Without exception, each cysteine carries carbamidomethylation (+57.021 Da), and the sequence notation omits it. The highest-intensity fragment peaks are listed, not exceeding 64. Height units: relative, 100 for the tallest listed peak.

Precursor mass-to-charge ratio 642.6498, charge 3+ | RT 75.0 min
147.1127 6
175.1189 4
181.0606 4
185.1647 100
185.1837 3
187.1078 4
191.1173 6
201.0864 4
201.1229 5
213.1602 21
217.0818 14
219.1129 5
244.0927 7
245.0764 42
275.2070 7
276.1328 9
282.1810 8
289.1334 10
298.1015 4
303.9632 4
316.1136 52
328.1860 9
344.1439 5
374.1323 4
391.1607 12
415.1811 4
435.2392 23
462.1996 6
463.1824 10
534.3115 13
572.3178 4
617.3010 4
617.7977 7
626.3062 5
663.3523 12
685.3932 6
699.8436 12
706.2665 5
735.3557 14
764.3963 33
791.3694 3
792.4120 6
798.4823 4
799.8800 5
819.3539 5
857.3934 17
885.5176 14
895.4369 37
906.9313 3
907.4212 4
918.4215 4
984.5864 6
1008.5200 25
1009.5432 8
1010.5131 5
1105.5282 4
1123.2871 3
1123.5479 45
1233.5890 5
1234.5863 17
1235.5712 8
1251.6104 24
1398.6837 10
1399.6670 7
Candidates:
1. LVDEAFQDLMTEVCKK, very strong
Modifications: only the fixed ones | Calculated monoisotopic mass: 1924.9274 Da | Explained intensity: 84% | Cleavages seen: 15 of 15 | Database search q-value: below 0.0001 | Taxon: Mus musculus | Residues whose order the peaks leave open: none
Peak identities: [(185.1647, "a2"), (316.1136, "int DEA"), (1123.5479, "y9"), (245.0764, "int DE"), (895.4369, "y7"), (764.3963, "y6"), (1008.5200, "y8"), (1251.6104, "y10"), (435.2392, "y3"), (213.1602, "b2"), (1234.5863, "y10-NH3"), (857.3934, "y14^2+"), (217.0818, "int DE-CO"), (735.3557, "y12^2+"), (534.3115, "y4"), (663.3523, "y5"), (699.8436, "y11^2+"), (391.1607, "int FQD"), (463.1824, "int DEAF"), (289.1334, "int CK"), (1398.6837, "y11"), (276.1328, "int FQ"), (328.1860, "b3"), (244.0927, "int QD"), (275.2070, "y2"), (617.7977, "y10-NH3^2+"), (191.1173, "int AF-CO"), (147.1127, "y1"), (462.1996, "int AFQD"), (626.3062, "y10^2+"), (799.8800, "y13^2+"), (344.1439, "int VDE"), (219.1129, "int AF"), (1233.5890, "y10-H2O"), (1105.5282, "y9-H2O"), (415.1811, "int VDEA"), (918.4215, "b8"), (617.3010, "y10-H2O^2+"), (298.1015, "int DEA-H2O"), (201.0864, "int EA"), (791.3694, "y13-NH3^2+"), (906.9313, "y15^2+")]

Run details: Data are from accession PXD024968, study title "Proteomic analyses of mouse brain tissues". Sample: Mus musculus. The study examines brain proteome changes in a creatine transporter (Slc6a8) knockout mouse model of creatine transporter deficiency and the effect of intranasal dodecyl creatine ester treatment. Label-free proteomics was done on cortex, hippocampus, cerebellum, brain stem and muscle from wild-type, vehicle-treated knockout and treated knockout mice (8 per group). This run set holds vehicle-treated knockout and wild-type mice. Proteins were digested with trypsin. Instrument used: Q Exactive HF. Fragmentation used: HCD.